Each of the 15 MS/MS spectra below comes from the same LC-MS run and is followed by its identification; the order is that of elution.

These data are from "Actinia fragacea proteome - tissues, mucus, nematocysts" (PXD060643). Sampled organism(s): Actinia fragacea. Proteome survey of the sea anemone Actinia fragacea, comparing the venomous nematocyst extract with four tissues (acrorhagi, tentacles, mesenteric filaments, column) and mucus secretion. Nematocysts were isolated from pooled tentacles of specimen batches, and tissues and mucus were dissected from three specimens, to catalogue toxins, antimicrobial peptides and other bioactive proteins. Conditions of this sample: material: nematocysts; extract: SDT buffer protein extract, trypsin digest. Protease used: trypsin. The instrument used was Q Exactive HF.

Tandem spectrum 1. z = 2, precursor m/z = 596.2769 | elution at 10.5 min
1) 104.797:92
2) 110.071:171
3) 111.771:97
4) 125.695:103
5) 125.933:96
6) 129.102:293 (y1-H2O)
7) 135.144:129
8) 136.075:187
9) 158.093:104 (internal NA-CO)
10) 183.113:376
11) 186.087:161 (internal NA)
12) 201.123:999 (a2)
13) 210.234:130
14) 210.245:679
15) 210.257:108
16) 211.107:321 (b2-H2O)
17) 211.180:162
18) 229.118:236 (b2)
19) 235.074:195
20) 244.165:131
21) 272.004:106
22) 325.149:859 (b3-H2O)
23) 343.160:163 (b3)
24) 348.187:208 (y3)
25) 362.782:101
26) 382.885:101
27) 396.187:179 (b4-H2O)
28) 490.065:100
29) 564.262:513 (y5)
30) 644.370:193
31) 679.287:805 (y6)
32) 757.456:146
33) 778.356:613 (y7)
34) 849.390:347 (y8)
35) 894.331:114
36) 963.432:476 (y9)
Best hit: EVNAVDSENSK
Confidence: 99%
Lower-ranked matches: none

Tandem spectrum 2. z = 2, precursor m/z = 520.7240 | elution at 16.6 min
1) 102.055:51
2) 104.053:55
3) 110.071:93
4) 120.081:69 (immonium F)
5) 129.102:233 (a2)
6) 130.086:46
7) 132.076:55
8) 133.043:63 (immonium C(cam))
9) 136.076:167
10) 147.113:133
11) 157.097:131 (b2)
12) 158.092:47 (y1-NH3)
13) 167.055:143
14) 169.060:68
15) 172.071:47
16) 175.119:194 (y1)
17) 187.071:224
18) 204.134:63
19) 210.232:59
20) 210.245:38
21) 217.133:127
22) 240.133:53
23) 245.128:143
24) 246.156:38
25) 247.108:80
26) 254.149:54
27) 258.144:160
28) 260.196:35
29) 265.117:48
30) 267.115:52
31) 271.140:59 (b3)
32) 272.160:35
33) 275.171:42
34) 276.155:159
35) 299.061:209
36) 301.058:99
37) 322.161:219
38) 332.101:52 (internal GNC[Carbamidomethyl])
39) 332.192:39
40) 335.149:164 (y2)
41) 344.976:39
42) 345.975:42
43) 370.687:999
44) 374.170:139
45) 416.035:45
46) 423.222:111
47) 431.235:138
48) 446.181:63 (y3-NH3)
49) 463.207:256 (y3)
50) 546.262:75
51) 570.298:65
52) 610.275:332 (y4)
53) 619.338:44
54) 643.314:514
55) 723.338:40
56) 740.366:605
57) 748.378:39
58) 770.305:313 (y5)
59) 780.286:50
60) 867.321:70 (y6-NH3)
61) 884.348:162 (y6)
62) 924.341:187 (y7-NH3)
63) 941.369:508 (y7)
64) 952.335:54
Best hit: VGNC[Carbamidomethyl]FQC[Carbamidomethyl]R
Confidence: 99%
Lower-ranked matches: none

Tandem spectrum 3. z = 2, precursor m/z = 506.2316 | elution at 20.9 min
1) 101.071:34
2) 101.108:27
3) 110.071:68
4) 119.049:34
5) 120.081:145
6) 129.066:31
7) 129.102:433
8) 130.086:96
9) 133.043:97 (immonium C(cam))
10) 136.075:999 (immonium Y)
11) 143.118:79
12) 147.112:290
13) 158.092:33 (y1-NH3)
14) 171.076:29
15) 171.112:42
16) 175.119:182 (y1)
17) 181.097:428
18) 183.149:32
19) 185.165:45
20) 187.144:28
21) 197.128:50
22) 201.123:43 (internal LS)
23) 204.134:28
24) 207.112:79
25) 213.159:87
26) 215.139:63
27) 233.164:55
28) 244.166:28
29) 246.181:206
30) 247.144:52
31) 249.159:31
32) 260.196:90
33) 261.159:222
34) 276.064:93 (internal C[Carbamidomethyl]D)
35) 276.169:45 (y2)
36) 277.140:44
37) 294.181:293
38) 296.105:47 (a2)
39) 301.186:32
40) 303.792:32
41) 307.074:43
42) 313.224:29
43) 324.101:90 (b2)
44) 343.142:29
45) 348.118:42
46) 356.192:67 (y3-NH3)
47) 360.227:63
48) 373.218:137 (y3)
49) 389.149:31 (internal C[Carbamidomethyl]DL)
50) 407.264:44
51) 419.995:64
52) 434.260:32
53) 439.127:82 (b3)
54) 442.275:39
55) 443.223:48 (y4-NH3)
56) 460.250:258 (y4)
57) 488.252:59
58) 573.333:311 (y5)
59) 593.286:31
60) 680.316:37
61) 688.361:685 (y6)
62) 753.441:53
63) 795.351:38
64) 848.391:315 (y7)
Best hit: YC[Carbamidomethyl]DLSPTR
Confidence: 99%
Lower-ranked matches: none

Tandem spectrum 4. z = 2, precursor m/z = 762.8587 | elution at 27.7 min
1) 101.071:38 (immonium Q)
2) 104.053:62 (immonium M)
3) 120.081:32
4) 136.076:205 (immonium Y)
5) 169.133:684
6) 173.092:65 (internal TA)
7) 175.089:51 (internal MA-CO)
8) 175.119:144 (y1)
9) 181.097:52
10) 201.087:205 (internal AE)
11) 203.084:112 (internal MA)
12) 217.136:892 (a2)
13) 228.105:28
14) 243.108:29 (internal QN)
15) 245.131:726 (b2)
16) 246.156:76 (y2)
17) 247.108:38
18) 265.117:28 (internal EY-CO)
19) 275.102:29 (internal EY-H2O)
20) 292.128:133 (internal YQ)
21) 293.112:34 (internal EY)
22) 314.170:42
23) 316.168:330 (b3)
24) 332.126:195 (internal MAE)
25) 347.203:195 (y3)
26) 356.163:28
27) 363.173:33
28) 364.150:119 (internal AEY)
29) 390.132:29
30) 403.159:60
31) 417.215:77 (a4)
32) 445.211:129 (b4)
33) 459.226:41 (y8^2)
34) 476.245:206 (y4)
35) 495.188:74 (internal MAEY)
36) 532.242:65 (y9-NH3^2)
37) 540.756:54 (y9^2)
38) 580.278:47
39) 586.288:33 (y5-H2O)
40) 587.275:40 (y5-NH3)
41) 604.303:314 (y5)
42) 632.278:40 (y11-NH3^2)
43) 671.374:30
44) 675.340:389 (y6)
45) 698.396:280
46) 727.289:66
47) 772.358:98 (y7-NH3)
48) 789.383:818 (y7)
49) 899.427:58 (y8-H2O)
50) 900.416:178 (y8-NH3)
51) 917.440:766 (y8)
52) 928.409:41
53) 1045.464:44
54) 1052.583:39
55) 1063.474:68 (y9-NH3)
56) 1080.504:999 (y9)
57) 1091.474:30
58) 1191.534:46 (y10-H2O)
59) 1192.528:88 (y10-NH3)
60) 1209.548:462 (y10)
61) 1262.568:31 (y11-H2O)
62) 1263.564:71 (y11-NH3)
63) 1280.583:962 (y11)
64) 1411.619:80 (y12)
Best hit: LMAEYQNAQETAR
Confidence: 99%
Lower-ranked matches: none

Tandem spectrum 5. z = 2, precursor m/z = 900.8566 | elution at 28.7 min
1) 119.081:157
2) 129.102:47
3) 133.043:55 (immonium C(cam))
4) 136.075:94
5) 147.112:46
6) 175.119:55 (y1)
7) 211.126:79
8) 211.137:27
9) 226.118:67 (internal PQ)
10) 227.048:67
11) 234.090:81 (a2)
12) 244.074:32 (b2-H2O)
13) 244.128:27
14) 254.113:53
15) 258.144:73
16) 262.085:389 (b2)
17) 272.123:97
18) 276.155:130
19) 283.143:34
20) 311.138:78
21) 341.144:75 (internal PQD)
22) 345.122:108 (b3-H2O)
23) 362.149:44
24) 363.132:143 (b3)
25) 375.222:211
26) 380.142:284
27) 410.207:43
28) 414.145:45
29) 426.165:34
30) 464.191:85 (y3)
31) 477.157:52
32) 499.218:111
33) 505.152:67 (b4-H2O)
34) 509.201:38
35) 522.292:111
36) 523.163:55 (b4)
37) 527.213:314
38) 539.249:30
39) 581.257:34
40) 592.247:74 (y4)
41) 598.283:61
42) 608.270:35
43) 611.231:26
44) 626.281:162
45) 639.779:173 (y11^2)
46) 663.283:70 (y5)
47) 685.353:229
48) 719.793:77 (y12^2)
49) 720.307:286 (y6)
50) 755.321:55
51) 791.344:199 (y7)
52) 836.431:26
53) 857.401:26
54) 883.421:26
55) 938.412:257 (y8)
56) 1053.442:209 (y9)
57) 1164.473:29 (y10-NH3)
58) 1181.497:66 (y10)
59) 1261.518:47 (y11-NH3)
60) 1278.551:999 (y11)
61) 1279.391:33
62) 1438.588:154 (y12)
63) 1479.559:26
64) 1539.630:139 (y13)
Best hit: TC[Carbamidomethyl]TC[Carbamidomethyl]PQDFAGAQC[Carbamidomethyl]ER
Confidence: 99%
Lower-ranked matches: none

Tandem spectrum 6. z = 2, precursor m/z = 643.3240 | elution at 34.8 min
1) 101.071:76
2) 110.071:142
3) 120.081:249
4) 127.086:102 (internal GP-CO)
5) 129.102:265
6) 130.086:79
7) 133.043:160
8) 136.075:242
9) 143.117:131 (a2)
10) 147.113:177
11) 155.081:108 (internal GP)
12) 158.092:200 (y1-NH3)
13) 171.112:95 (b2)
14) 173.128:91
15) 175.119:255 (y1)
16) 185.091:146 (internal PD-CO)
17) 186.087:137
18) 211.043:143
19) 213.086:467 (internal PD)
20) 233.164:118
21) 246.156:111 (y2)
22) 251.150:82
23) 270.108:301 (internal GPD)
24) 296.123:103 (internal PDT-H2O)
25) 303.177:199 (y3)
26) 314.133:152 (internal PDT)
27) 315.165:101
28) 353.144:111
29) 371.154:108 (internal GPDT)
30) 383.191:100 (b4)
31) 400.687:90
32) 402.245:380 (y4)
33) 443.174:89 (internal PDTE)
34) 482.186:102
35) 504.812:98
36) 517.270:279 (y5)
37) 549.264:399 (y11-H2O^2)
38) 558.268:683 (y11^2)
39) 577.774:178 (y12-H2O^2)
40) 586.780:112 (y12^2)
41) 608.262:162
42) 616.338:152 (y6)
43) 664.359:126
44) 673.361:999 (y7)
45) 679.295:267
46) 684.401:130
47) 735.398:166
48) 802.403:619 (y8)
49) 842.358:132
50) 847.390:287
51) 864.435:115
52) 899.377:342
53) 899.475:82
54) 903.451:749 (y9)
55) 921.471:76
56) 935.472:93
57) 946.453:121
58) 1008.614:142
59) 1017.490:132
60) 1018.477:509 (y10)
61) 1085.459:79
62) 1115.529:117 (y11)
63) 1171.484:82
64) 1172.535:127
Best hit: LGPDTEGVDVGAR
Confidence: 99%
Lower-ranked matches: none

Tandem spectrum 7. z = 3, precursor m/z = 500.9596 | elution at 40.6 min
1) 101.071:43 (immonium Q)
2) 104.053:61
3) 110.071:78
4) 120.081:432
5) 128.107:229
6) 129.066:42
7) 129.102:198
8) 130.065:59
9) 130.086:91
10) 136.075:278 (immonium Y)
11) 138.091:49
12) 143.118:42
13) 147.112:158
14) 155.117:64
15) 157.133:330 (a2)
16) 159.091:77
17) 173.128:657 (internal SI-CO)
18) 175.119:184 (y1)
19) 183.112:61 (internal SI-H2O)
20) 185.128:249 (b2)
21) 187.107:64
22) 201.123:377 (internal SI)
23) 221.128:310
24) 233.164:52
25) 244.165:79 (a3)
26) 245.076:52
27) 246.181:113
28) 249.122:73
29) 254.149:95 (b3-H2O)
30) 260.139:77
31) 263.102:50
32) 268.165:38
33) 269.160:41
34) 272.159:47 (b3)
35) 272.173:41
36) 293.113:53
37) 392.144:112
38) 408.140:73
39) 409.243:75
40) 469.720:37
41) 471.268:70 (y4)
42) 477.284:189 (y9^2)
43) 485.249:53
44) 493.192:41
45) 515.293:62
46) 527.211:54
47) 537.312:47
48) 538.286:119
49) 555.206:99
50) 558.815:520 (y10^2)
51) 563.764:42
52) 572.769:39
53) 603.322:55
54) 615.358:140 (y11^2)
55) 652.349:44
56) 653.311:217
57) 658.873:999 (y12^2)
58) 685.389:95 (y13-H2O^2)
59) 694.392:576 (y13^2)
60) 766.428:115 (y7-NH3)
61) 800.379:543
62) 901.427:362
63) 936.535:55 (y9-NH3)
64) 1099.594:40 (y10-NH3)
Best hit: IASIYGIGVRPQAR
Confidence: 99%
Lower-ranked matches: none

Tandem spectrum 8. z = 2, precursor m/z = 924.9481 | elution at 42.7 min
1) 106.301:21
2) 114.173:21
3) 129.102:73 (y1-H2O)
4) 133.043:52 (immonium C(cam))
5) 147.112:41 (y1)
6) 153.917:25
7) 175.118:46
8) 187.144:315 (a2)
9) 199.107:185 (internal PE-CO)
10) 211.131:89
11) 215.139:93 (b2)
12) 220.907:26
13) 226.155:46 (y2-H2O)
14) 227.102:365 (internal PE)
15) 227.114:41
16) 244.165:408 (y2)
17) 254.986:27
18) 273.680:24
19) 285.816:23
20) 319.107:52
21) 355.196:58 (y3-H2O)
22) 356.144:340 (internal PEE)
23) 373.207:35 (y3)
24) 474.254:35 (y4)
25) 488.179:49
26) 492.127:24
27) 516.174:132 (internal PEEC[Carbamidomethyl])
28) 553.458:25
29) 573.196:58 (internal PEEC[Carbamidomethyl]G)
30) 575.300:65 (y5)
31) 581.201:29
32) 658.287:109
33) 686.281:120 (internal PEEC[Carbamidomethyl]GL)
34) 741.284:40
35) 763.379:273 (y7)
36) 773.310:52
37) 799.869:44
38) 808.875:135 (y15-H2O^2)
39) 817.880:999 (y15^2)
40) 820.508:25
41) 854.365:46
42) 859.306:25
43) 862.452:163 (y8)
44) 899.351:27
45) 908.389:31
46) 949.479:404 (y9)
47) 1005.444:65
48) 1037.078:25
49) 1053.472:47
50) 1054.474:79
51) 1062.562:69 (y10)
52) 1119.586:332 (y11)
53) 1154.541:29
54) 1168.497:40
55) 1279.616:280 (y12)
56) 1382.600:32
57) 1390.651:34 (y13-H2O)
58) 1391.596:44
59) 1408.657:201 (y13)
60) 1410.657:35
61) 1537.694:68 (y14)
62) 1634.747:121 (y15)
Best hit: TLPEEC[Carbamidomethyl]GLSVSTTTEPK
Confidence: 99%
Lower-ranked matches: none

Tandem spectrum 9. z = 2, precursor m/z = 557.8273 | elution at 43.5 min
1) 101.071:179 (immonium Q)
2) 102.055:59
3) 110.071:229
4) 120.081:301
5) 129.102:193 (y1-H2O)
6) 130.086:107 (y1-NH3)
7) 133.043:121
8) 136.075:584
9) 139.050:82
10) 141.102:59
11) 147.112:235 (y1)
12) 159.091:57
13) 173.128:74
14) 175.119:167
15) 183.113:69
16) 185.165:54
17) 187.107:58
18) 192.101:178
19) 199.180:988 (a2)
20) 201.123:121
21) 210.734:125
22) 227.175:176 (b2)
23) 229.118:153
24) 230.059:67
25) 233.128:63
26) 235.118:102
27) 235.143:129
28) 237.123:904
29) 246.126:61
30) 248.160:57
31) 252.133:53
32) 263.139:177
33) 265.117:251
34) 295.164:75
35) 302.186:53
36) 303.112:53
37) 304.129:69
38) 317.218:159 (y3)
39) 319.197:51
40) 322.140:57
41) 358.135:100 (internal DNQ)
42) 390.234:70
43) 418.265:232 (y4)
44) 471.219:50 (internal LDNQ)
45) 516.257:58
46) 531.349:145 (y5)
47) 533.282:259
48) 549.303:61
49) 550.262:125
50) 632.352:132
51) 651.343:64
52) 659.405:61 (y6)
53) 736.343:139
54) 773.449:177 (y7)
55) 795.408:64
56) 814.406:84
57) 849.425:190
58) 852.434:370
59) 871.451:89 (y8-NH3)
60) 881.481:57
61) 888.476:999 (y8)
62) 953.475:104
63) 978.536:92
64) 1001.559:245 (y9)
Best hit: LLDNQLTGIK
Confidence: 99%
Lower-ranked matches: none

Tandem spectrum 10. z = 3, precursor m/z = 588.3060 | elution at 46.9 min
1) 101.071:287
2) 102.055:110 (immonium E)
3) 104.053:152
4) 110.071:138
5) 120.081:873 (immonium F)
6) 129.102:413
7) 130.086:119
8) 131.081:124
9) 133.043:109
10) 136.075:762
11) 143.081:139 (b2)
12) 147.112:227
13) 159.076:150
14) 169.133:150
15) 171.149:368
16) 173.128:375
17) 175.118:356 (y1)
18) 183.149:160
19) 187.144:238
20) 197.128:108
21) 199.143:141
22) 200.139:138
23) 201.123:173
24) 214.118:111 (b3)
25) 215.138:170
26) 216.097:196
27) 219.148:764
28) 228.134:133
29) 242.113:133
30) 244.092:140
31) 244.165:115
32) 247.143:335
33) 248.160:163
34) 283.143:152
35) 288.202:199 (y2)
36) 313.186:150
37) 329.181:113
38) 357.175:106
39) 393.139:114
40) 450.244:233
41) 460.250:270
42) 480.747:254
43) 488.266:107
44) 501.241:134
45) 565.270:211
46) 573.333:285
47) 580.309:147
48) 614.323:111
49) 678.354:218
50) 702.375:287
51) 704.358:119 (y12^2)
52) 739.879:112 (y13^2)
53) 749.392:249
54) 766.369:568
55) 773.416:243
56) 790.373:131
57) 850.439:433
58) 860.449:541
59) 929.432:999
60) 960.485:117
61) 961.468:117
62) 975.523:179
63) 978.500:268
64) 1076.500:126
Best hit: AAAAAVGSLSDREFEIR
Confidence: 90%
Lower-ranked matches: none

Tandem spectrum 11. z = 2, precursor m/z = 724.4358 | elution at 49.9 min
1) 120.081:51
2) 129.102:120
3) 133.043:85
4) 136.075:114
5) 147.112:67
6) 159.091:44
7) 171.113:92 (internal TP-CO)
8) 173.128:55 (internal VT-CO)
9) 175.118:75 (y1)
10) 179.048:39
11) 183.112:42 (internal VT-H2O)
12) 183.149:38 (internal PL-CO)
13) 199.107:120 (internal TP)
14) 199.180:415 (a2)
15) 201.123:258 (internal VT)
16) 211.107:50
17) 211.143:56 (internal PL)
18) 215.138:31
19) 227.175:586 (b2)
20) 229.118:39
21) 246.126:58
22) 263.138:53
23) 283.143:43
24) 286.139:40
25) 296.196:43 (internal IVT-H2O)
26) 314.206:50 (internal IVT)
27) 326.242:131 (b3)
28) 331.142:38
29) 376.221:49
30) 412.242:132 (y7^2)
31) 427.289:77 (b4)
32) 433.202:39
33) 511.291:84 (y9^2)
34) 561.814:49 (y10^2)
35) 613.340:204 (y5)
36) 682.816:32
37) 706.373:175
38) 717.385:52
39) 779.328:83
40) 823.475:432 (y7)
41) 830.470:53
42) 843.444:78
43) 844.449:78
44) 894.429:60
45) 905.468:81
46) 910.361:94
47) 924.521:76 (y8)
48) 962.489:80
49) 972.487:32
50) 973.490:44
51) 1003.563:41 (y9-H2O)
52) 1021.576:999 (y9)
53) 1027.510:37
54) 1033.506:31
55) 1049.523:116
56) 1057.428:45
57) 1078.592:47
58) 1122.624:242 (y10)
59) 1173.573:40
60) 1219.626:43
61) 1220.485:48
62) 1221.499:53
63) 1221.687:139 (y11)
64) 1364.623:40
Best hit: IIVTPTPLPQNVR
Confidence: 99%
Lower-ranked matches: none
Likely interfering peptide: EVGLSGPYLVDGNK, 2+, precursor 724.38. Ions: y1 147.112, b2 229.118, b3 286.139, y4 433.202, y8 905.468, y9 962.489, y10 1049.523, y12 1219.626

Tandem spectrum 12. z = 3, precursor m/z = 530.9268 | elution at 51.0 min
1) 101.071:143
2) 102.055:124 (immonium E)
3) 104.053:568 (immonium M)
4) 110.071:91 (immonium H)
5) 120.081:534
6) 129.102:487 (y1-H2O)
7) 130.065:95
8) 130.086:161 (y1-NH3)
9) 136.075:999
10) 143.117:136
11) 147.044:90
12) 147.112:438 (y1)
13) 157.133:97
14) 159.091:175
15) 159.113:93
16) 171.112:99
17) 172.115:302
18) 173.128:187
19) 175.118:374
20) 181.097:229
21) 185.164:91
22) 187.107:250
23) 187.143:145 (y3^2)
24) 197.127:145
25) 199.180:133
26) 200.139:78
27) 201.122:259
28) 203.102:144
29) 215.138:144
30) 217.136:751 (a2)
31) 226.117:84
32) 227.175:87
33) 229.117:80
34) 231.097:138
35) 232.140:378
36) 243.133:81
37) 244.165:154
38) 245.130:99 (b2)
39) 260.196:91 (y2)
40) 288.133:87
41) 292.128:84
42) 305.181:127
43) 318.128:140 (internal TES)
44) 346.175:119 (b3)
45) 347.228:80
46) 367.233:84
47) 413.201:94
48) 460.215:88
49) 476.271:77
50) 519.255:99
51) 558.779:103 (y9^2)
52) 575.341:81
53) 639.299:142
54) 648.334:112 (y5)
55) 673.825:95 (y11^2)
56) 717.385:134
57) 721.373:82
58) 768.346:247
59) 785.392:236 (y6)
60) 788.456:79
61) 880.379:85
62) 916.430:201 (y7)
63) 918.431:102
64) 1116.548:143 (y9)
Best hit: MLTESIMHDC[Carbamidomethyl]IIK
Confidence: 99%
Lower-ranked matches: none

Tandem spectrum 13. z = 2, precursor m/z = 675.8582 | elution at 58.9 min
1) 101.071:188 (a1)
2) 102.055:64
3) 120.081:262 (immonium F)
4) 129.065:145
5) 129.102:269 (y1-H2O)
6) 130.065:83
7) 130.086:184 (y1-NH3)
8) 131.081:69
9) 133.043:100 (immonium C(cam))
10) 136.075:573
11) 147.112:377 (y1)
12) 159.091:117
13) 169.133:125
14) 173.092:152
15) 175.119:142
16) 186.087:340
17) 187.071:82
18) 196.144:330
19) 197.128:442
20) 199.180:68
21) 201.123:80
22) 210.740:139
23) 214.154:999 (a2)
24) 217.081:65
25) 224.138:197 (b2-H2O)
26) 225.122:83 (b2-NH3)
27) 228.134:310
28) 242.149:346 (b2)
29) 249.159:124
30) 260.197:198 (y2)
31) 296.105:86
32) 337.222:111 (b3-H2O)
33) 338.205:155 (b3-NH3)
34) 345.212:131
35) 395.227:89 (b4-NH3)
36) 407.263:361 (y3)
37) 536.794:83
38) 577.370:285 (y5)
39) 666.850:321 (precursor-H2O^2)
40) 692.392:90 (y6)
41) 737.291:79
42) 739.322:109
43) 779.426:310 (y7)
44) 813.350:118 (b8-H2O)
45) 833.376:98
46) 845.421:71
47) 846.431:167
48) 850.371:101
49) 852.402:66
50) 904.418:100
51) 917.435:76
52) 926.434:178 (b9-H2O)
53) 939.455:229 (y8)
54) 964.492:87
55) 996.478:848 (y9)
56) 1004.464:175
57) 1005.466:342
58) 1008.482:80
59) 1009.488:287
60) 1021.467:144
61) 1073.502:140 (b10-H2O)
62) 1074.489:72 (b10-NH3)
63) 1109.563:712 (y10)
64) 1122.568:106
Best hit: QILGC[Carbamidomethyl]SDGIFLK
Confidence: 99%
Lower-ranked matches: none

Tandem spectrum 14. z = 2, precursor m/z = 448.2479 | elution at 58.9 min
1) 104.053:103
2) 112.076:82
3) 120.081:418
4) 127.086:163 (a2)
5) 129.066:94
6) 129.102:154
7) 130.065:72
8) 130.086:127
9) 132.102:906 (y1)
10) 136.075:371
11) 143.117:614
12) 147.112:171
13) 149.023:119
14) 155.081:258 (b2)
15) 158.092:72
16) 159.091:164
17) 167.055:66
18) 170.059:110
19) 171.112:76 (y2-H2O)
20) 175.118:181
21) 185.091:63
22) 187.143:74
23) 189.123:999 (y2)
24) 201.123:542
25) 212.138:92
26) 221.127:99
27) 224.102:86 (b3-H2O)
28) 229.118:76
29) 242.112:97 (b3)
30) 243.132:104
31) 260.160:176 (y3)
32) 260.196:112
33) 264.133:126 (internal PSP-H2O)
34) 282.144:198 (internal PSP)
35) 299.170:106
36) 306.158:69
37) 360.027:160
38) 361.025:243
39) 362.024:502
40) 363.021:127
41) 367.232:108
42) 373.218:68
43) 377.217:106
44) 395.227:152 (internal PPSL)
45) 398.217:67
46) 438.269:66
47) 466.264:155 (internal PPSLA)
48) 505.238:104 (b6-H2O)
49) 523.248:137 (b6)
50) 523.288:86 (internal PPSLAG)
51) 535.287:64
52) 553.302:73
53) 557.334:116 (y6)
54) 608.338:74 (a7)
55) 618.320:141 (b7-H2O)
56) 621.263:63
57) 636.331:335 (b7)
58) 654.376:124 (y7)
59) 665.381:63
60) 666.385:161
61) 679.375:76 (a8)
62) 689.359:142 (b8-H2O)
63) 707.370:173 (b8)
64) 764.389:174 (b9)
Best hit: GPSPPSLAGL
Confidence: 99%
Lower-ranked matches: none

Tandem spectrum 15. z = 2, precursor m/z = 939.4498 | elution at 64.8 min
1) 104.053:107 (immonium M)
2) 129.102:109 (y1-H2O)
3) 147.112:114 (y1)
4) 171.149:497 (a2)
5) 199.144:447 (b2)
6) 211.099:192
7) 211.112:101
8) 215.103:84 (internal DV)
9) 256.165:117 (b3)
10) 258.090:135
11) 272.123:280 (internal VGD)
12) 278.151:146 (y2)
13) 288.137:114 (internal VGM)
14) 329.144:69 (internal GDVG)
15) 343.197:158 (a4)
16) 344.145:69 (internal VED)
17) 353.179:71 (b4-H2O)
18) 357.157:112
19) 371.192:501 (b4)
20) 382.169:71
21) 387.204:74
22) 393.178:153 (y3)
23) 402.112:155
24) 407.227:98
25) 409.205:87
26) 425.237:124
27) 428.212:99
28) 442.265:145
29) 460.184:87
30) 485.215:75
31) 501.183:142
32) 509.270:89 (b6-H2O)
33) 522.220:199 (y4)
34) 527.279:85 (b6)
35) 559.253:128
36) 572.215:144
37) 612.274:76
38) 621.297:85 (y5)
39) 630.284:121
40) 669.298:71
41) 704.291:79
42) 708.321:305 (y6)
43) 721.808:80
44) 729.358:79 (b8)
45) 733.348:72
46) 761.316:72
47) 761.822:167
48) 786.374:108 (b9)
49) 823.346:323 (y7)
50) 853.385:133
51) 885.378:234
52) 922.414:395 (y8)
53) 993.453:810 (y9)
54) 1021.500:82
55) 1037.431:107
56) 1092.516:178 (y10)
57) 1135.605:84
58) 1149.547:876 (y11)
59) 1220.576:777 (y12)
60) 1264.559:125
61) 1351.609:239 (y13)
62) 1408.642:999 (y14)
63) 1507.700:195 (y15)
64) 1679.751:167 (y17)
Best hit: VVGDVGMAGVAVDSVEDMK
Confidence: 99%
Lower-ranked matches: none